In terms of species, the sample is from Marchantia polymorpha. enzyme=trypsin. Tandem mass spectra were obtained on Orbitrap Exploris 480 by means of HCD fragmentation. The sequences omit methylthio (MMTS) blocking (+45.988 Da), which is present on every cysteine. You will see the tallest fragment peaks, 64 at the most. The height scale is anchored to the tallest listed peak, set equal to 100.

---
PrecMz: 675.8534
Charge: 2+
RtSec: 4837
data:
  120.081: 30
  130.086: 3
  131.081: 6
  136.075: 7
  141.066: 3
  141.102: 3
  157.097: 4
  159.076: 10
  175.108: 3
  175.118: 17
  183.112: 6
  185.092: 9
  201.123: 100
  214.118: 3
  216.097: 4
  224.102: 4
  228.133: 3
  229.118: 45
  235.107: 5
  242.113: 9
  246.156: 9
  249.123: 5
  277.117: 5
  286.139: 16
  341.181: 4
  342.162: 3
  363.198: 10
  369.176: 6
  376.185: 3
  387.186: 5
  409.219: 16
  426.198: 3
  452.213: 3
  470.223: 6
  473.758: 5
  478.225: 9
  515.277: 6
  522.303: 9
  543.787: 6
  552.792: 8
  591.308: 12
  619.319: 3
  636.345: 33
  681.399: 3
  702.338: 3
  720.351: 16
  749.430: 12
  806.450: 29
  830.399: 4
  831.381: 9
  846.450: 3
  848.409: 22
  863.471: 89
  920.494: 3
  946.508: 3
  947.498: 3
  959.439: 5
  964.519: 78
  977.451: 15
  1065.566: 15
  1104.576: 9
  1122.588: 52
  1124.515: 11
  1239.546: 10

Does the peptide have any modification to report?
No modification to report.

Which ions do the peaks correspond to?
201.123 -> a(2) | 863.471 -> y(8) | 964.519 -> y(9) | 1122.588 -> y(11) | 229.118 -> b(2) | 636.345 -> y(5) | 806.450 -> y(7) | 175.118 -> y(1) | 286.139 -> b(3) | 409.219 -> y(3) | 1065.566 -> y(10) | 749.430 -> y(6) | 159.076 -> int GT | 1104.576 -> y(11)-H2O | 246.156 -> y(2) | 522.303 -> y(4) | 552.792 -> y(11)-H2O(2+) | 136.075 -> imm. Y | 369.176 -> b(4)-H2O | 131.081 -> int GT-CO | 470.223 -> b(5)-H2O | 387.186 -> b(4) | 235.107 -> int YA | 473.758 -> y(9)-H2O(2+) | 216.097 -> int TGG | 619.319 -> y(5)-NH3 | 228.133 -> int IN | 946.508 -> y(9)-H2O | 141.066 -> int GT-H2O | 846.450 -> y(8)-NH3 | 947.498 -> y(9)-NH3

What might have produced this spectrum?
1. DLGTTGGINLYAR (confidence 0.99)

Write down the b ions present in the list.
b2, b3 and b4.

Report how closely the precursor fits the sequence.
Calculated m/z: 675.8542; error: -1.2 ppm.

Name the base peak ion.
The ion at m/z 201.123 is a(2), corresponding to the first 2 residues (DL), charge 1+, minus CO.